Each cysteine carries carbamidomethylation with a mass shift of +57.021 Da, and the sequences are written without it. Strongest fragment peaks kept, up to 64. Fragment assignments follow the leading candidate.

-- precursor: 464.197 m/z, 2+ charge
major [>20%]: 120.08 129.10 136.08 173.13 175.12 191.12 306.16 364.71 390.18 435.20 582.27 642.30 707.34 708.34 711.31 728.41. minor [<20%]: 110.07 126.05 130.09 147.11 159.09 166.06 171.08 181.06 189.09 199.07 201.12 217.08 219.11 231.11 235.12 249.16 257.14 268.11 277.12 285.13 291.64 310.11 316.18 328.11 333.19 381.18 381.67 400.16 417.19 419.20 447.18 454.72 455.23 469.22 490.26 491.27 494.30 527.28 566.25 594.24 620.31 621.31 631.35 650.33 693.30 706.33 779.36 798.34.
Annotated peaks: 175.12: y1 +R, 306.16: y2 +M, 435.20: y3 +E, 582.27: y4 +F, 291.64: y4++, 711.31: y5 +E, 798.34: y6 +S, 217.08: b2 +ES, 417.19: y3-H2O, 693.30: y5-H2O, 199.07: b2-H2O, 328.11: b3-H2O, 189.09: a2, 120.08: imm. F
Rank 1: ESEFEMR - 99%
PTMs: none; Intensity explained: 33%; Backbone bonds with an ion: 6 of 6; Measured neutral mass: 926.379 Da; Residues whose order the peaks leave open: none

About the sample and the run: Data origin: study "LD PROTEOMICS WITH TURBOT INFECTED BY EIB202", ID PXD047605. Sample from Scophthalmus maximus. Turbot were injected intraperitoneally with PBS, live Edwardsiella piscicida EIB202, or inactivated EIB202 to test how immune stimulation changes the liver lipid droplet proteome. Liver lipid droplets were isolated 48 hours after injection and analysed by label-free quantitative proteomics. Conditions of this sample: material: liver lipid droplets; time: 48 hours post-injection; treatment: PBS injection (control). The proteins had been digested by trypsin. Recorded with HCD fragmentation (instrument: Q Exactive HF).